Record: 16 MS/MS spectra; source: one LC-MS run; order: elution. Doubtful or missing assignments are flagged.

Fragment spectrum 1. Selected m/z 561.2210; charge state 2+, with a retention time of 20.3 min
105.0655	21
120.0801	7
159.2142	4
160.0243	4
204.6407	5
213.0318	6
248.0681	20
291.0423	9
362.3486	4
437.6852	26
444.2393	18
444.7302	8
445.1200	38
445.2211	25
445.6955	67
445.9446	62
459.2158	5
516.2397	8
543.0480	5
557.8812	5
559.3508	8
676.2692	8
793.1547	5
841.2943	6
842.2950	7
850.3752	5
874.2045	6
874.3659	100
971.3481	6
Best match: SC(+57.02)PTC(+57.02)PEDR, probability 60%
Fragment annotation: 248.0681 b2 | 437.6852 y7 2+ | 516.2397 y4 | 676.2692 y5 | 874.3659 y7

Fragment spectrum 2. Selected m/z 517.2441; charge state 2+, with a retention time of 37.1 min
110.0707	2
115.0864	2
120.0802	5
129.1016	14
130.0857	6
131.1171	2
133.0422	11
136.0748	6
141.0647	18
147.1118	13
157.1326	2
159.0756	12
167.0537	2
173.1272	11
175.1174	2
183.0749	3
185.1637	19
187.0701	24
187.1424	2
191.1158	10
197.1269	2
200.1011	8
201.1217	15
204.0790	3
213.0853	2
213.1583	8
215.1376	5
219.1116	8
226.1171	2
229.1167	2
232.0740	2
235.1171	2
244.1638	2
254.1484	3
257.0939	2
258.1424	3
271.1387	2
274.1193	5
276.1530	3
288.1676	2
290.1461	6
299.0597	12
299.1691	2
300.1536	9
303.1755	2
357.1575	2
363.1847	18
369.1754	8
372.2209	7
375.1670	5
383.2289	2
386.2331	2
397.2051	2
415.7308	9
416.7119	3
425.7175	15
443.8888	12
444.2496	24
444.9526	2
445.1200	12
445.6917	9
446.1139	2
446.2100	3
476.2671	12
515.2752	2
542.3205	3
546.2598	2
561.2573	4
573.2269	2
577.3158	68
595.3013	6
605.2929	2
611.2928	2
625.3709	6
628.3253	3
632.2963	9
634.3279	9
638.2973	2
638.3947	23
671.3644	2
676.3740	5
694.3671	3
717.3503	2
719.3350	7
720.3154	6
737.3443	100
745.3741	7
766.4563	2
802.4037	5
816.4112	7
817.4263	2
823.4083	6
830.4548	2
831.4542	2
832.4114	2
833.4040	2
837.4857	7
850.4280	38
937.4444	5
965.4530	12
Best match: C(+57.02)AMEGLPQK, probability 70%
Fragment annotation: 129.1016 y1-H2O | 130.0857 y1-NH3 | 133.0422 a1 | 147.1118 y1 | 204.0790 a2 | 232.0740 b2 | 258.1424 y2-NH3 | 372.2209 y3 | 542.3205 y5 | 671.3644 y6 | 802.4037 y7

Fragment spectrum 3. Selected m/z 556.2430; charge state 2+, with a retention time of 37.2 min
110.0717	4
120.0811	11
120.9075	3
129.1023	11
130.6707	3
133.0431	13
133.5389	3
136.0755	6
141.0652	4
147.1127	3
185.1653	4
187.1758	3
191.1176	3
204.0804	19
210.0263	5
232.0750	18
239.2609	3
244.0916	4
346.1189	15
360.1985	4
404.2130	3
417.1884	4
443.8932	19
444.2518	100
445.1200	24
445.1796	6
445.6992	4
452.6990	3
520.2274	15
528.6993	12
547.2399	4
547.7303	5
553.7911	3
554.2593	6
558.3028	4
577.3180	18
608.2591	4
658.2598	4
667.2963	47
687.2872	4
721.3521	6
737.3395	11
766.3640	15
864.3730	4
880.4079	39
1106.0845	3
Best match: C(+57.02)ANVFC(+57.02)GAGR, probability 99%
Fragment annotation: 120.0811 Imm-F | 133.0431 a1 | 204.0804 a2 | 232.0750 b2 | 346.1189 b3 | 360.1985 y4 | 520.2274 y5 | 547.2399 prec-H2O 2+ | 547.7303 prec-NH3 2+ | 667.2963 y6 | 766.3640 y7 | 880.4079 y8

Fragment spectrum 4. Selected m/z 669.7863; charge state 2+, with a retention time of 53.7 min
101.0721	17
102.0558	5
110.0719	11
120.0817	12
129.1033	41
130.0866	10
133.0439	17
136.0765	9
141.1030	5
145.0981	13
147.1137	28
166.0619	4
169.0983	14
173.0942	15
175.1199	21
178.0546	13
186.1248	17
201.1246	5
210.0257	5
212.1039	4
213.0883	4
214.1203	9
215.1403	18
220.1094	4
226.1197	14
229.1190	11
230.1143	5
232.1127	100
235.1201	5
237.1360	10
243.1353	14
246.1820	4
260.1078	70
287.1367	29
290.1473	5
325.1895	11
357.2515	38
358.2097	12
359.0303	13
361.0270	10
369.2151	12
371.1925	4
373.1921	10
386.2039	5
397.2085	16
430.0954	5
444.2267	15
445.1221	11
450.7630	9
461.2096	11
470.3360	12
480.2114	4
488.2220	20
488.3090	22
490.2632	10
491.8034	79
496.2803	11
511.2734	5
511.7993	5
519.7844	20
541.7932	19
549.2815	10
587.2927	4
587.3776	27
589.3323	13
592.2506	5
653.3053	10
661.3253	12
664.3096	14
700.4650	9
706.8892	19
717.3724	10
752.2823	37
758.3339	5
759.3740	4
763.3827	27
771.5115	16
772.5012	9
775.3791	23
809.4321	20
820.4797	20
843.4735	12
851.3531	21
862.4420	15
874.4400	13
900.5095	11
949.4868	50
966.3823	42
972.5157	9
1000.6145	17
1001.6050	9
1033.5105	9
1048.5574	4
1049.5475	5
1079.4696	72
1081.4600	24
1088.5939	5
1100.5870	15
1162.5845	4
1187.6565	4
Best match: C(+57.02)VLDVC(+57.02)MGGGDR, probability 99%
Fragment annotation: 133.0439 a1 | 175.1199 y1 | 232.1127 a2 | 260.1078 b2 | 290.1473 y2 | 373.1921 b3 | 461.2096 y5 | 488.2220 b4 | 587.2927 b5 | 592.2506 y6 | 752.2823 y7 | 851.3531 y8 | 966.3823 y9 | 1079.4696 y10

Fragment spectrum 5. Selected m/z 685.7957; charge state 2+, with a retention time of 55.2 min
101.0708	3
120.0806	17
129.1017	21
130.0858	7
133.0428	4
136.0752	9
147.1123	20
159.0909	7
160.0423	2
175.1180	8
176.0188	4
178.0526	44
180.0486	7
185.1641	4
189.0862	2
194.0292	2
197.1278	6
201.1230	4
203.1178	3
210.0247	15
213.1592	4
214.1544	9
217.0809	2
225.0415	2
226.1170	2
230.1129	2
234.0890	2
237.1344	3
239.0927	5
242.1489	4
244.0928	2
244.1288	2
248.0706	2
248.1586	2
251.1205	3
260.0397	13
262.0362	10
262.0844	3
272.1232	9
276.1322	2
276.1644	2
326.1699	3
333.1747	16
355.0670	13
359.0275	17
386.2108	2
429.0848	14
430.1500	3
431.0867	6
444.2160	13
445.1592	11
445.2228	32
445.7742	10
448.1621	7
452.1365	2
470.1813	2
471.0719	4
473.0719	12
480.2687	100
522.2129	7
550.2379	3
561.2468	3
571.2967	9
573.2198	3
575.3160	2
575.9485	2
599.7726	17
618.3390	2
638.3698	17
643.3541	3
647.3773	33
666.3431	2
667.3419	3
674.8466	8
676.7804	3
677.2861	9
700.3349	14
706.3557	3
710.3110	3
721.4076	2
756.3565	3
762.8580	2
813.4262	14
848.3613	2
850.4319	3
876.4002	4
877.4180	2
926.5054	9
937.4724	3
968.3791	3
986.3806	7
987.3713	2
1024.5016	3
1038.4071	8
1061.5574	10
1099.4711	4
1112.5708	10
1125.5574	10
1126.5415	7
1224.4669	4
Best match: GDVLDC(+57.02)LQDGEK with a sodium ion in place of a proton (+21.982 Da); the site is not settled, probability 40%
Fragment annotation: 101.0708 Imm-Q | 129.1017 y1-H2O | 130.0858 y1-NH3 | 133.0428 Imm-C(cam) | 147.1123 y1 | 244.1288 a3 | 272.1232 b3 | 333.1747 y3 | 522.2129 b5 | 550.2379 y9 2+ | 599.7726 y10 2+ | 676.7804 prec-H2O 2+ | 677.2861 prec-NH3 2+ | 968.3791 y8-H2O | 986.3806 y8 | 1038.4071 b9 | 1099.4711 y9 | 1224.4669 b11

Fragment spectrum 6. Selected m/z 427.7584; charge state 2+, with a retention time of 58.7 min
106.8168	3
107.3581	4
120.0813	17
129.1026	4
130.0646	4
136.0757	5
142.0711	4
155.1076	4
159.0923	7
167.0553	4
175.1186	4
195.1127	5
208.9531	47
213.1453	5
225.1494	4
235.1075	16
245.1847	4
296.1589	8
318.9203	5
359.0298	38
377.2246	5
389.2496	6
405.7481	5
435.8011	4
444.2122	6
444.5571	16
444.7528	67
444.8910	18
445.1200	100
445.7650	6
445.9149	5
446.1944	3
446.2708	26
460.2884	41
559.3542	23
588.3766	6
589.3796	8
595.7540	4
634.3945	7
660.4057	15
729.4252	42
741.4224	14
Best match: no confident match

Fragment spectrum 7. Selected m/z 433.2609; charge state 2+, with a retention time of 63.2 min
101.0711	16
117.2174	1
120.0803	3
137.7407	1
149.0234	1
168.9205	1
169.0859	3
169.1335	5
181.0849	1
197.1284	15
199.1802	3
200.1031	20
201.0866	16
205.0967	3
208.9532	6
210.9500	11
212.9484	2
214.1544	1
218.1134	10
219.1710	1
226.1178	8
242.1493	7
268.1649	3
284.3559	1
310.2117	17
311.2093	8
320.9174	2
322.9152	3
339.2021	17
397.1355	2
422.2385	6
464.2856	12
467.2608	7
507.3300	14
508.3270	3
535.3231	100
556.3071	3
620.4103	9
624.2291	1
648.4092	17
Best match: unknown

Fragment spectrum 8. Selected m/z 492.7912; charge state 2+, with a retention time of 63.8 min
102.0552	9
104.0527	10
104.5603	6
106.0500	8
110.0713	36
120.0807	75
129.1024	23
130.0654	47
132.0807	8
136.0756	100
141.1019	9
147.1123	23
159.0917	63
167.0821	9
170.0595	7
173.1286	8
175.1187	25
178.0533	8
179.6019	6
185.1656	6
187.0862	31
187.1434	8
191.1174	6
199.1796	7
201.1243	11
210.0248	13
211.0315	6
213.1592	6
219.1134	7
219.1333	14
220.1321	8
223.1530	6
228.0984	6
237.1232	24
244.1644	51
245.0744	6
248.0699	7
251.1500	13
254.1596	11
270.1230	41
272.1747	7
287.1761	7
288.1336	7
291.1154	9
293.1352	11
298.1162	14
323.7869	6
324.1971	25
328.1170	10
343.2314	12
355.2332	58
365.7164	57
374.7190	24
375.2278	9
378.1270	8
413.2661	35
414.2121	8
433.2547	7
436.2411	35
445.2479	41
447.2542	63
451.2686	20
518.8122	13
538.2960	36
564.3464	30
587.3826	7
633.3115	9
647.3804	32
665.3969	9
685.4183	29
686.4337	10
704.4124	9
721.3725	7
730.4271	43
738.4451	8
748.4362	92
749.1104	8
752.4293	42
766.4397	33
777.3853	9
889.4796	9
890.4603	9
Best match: HLSLLTTLS, probability 99%
Fragment annotation: 106.0500 y1 | 110.0713 Imm-H | 201.1243 y2-H2O | 219.1333 y2 | 223.1530 a2 | 251.1500 b2 | 324.1971 b6-H2O 2+ | 374.7190 b7-H2O 2+ | 433.2547 b4-H2O | 451.2686 b4 | 564.3464 b5 | 647.3804 b6-H2O | 665.3969 b6 | 738.4451 a7 | 748.4362 b7-H2O | 766.4397 b7

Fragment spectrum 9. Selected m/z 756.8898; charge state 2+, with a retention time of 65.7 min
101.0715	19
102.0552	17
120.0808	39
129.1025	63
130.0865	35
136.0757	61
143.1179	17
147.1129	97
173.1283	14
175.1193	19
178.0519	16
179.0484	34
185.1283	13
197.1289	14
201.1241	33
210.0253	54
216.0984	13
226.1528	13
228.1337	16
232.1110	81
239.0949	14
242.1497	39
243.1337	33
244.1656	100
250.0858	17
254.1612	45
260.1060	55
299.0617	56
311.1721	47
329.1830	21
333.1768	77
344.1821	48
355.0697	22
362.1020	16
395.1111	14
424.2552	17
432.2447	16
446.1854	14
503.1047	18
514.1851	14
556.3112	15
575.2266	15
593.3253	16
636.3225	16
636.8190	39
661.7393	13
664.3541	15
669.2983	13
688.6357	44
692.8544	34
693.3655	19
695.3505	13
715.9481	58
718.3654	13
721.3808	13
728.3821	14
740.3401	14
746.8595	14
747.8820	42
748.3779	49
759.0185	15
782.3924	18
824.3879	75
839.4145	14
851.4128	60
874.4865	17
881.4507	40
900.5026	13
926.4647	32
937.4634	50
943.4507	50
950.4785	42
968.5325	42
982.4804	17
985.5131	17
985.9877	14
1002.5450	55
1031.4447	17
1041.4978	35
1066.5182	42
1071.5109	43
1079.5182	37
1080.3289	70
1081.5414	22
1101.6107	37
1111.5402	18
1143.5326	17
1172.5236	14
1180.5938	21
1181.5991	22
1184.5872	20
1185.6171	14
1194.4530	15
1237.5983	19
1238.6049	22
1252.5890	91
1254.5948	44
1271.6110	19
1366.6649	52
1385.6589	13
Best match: unknown

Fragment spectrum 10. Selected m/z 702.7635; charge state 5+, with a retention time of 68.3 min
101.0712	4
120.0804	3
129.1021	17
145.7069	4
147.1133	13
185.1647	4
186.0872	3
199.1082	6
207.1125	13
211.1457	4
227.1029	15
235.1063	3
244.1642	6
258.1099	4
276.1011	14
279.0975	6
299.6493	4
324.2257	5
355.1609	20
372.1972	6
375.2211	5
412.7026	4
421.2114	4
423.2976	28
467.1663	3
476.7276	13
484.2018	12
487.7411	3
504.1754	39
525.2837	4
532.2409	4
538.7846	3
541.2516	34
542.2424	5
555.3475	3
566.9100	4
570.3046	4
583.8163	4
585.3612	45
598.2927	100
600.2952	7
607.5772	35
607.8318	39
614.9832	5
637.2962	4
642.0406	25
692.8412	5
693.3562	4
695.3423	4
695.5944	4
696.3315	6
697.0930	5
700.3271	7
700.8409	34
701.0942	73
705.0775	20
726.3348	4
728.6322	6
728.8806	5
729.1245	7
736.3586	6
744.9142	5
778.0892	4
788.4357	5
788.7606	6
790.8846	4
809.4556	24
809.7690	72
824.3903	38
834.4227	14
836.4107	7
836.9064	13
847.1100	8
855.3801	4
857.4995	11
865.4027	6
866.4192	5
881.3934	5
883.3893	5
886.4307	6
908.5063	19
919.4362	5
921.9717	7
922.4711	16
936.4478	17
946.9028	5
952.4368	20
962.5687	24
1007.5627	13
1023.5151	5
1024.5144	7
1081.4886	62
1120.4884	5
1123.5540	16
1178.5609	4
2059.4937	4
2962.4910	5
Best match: SRQPEPEQEPGM(+15.99)SDPLPKPLRDPLPDPLLDK with an M+2 precursor, probability 60% or SRQPEPEQEP(+15.99)GMSDPLPKPLRDPLPDPLLDK with an M+2 precursor, probability 30%
Positional isomers that this scan does not fully resolve.
Fragment annotation, assuming the first: 101.0712 Imm-Q | 129.1021 y1-H2O | 147.1133 y1 | 199.1082 int. PE-CO | 211.1457 int. PL | 227.1029 int. PE | 258.1099 int. EQ | 299.6493 b5 2+ | 324.2257 int. PLL | 355.1609 int. QPE | 372.1972 b3 | 375.2211 y3 | 412.7026 b7 2+ | 476.7276 b8 2+ | 484.2018 int. EPEQ | 504.1754 int. PGM(+15.99)SD | 532.2409 b9-H2O 2+ | 541.2516 b9 2+ | 585.3612 y5 | 598.2927 b5 | 642.0406 y17 3+ | 695.3423 b6 | 744.9142 y13 2+ | 809.7690 y22 3+ | 824.3903 b7 | 834.4227 b22 3+ | 857.4995 y15 2+ | 952.4368 b8 | 962.5687 y17 2+ | 1007.5627 y9 | 1081.4886 b9 | 1178.5609 b10

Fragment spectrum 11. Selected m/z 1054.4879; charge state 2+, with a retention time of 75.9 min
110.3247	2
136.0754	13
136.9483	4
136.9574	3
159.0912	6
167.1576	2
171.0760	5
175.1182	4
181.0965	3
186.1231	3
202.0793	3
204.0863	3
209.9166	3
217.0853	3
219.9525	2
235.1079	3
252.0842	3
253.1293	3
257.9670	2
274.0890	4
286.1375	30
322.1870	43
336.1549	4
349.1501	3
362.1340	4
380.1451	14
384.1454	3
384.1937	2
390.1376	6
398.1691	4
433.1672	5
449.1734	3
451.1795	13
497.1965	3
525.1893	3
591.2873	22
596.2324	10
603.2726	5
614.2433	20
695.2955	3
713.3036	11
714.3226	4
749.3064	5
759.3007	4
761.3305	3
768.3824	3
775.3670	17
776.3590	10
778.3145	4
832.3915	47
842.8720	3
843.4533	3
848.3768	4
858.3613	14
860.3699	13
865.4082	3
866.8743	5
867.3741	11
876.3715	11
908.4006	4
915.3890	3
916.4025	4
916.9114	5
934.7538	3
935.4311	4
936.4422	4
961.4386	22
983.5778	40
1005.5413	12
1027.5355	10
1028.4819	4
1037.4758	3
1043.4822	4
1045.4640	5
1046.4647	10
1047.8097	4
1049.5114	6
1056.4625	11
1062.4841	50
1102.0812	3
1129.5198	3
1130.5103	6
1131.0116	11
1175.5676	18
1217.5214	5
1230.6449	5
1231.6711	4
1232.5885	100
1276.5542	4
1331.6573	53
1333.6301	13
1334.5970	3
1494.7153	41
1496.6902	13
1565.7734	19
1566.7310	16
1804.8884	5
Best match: YN(+0.98)TYAYVGLTEGPSPGDFR, probability 98%
Fragment annotation: 136.0754 Imm-Y | 175.1182 y1 | 235.1079 int. YA | 322.1870 y2 | 336.1549 int. TYA | 362.1340 b3-H2O | 380.1451 b3 | 398.1691 int. YAY | 451.1795 int. N(+0.98)TYA | 591.2873 y5 | 596.2324 b5-H2O | 614.2433 b5 | 759.3007 b6-H2O | 775.3670 y7 | 832.3915 y8 | 848.3768 a7 | 858.3613 b7-H2O | 876.3715 b7 | 915.3890 b8-H2O | 961.4386 y9 | 1028.4819 b9-H2O | 1045.4640 prec-H2O 2+ | 1062.4841 y10 | 1129.5198 b10-H2O | 1130.5103 b10-NH3 | 1175.5676 y11 | 1232.5885 y12 | 1331.6573 y13 | 1494.7153 y14 | 1565.7734 y15

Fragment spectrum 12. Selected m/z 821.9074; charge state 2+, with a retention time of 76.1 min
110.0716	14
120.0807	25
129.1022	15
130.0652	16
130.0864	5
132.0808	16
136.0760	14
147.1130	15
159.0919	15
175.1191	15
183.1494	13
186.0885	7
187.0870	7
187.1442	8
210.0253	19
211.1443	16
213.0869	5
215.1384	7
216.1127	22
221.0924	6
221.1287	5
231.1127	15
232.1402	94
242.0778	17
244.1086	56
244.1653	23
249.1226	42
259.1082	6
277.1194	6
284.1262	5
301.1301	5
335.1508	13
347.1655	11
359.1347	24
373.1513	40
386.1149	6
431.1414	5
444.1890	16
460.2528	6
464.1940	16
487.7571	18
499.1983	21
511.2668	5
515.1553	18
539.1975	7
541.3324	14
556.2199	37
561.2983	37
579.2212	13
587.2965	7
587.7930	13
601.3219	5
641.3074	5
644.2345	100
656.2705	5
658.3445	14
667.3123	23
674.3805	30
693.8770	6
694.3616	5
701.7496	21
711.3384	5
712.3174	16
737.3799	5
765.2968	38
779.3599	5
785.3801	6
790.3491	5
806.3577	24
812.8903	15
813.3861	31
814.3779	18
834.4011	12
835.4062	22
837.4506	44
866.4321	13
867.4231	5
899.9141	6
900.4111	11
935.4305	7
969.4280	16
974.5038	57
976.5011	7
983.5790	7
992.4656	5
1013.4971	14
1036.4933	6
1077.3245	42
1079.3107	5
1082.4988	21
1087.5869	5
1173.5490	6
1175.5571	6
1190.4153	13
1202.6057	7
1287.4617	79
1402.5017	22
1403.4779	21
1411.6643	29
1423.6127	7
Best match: C(+39.99)LANGGIHYITLDGR, probability 70%
Fragment annotation: 110.0716 Imm-H | 136.0760 Imm-Y | 175.1191 y1 | 232.1402 y2 | 347.1655 y3 | 460.2528 y4 | 487.7571 y8 2+ | 499.1983 b5 | 539.1975 b6-NH3 | 556.2199 b6 | 561.2983 y5 | 601.3219 y11 2+ | 658.3445 y12 2+ | 674.3805 y6 | 806.3577 b8 | 812.8903 prec-H2O 2+ | 813.3861 prec-NH3 2+ | 837.4506 y7 | 969.4280 b9 | 974.5038 y8 | 1082.4988 b10 | 1087.5869 y9 | 1411.6643 b13

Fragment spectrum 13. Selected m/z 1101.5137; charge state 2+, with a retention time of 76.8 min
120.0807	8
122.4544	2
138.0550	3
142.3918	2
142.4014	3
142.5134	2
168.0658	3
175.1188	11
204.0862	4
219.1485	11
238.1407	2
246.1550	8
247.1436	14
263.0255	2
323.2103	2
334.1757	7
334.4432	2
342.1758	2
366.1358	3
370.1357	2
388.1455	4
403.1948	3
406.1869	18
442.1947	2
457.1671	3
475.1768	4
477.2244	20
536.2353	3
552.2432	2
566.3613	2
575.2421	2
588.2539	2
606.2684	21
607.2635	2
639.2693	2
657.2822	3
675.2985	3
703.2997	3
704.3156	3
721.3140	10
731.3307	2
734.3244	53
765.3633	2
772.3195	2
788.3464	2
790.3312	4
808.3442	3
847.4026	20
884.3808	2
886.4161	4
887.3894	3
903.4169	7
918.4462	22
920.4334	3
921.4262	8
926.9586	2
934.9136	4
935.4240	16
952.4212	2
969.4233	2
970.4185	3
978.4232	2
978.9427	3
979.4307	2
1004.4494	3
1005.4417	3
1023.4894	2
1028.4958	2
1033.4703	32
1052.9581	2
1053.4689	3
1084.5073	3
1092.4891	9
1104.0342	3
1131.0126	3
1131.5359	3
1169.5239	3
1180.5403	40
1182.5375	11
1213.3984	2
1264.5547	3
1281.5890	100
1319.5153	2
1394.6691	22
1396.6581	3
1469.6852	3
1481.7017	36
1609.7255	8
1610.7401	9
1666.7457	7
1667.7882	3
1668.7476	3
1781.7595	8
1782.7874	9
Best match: VFSSN(+0.98)GQSITFDAIQEAC(+57.02)AR, probability 75% or VFSSNGQ(+0.98)SITFDAIQEAC(+57.02)AR, probability 20%
Positional isomers that this scan does not fully resolve.
Fragment annotation, assuming the first: 120.0807 Imm-F | 175.1188 y1 | 219.1485 a2 | 246.1550 y2 | 247.1436 b2 | 334.1757 b3 | 388.1455 int. SN(+0.98)GQ | 403.1948 b4-H2O | 406.1869 y3 | 477.2244 y4 | 536.2353 b5 | 575.2421 b6-H2O | 588.2539 y5-H2O | 606.2684 y5 | 703.2997 b7-H2O | 721.3140 b7 | 734.3244 y6 | 790.3312 b8-H2O | 808.3442 b8 | 847.4026 y7 | 903.4169 b9-H2O | 918.4462 y8 | 921.4262 b9 | 1005.4417 b10-NH3 | 1033.4703 y9 | 1180.5403 y10 | 1264.5547 y11-NH3 | 1281.5890 y11 | 1394.6691 y12 | 1481.7017 y13

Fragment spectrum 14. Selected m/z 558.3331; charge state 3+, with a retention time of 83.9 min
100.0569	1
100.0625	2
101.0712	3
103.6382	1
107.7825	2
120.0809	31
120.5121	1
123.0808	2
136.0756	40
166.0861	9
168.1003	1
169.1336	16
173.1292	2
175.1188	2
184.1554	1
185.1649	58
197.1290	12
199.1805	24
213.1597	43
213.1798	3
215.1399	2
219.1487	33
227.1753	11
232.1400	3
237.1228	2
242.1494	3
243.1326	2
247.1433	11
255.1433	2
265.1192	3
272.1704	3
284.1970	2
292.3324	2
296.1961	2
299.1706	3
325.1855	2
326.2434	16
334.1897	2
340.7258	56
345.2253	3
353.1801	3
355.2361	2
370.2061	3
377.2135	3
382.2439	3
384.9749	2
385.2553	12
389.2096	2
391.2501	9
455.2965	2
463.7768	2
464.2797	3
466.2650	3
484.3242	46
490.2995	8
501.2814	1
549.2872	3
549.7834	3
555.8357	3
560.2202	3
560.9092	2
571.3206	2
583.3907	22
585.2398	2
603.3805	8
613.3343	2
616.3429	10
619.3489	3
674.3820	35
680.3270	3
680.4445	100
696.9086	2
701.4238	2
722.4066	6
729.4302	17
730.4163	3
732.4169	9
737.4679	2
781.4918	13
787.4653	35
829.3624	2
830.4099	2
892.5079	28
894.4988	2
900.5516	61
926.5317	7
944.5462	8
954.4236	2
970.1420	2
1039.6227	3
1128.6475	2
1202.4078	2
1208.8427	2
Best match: FVQGLALYTPVVLPR, probability 99%
Fragment annotation: 101.0712 Imm-Q | 120.0809 Imm-F | 136.0756 Imm-Y | 169.1336 int. PV-CO | 175.1188 y1 | 185.1649 int. VL-CO | 197.1290 int. PV | 213.1597 int. VL | 219.1487 a2 | 237.1228 int. YT-CO | 242.1494 int. GLA | 247.1433 b2 | 255.1433 y2-NH3 | 265.1192 int. YT | 272.1704 y2 | 296.1961 int. PVV | 299.1706 int. QGL | 340.7258 y6 2+ | 355.2361 int. GLAL | 370.2061 int. QGLA | 382.2439 y7-H2O 2+ | 385.2553 y3 | 391.2501 y7 2+ | 463.7768 y8-H2O 2+ | 484.3242 y4 | 555.8357 y10-H2O 2+ | 583.3907 y5 | 616.3429 b6 | 680.4445 y6 | 729.4302 b7 | 781.4918 y7 | 944.5462 y8 | 1039.6227 y9-H2O

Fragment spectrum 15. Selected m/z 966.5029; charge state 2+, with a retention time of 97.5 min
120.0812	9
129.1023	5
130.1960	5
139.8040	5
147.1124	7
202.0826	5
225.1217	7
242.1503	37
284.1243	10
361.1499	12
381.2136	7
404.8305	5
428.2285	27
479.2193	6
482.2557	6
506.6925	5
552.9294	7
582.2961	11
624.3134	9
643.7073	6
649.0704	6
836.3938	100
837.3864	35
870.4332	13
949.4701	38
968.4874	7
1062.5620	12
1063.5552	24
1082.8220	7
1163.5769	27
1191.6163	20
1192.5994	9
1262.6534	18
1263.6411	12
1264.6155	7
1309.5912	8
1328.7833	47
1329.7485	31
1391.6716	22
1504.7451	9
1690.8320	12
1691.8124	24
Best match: IQWLEAEIIPDGWFSK, probability 99%
Fragment annotation: 120.0812 Imm-F | 129.1023 y1-H2O | 147.1124 y1 | 225.1217 b2-NH3 | 242.1503 b2 | 381.2136 y3 | 428.2285 b3 | 624.3134 y5 | 836.3938 y7 | 870.4332 b7 | 949.4701 y8 | 1062.5620 y9 | 1191.6163 y10 | 1262.6534 y11 | 1391.6716 y12 | 1504.7451 y13 | 1690.8320 y14

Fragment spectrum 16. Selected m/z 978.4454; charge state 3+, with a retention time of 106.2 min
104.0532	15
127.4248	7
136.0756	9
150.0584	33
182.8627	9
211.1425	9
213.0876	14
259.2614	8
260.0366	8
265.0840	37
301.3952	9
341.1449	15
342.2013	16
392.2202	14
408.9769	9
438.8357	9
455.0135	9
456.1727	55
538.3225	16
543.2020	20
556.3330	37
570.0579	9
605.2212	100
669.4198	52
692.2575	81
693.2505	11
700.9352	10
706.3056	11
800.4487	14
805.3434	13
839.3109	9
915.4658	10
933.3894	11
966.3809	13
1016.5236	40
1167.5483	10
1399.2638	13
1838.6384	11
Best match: VIETLLMDTPSSYEAAMELFSPDQDM, probability 90%
Fragment annotation: 104.0532 Imm-M | 136.0756 Imm-Y | 150.0584 y1 | 213.0876 int. PD | 265.0840 y2 | 341.1449 int. PDQ | 342.2013 b3 | 456.1727 int. PDQD | 538.3225 b5-H2O | 556.3330 b5 | 605.2212 y5 | 669.4198 b6 | 692.2575 y6 | 800.4487 b7 | 839.3109 y7 | 1016.5236 b9

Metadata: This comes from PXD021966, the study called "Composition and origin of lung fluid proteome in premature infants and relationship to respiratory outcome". Organism of origin: Homo sapiens. Recorded for this sample: material: tracheal aspirate; clinical group: intubated premature infant with lung injury. enzyme=trypsin. Peptides were fragmented with HCD and the spectra were recorded on Q Exactive.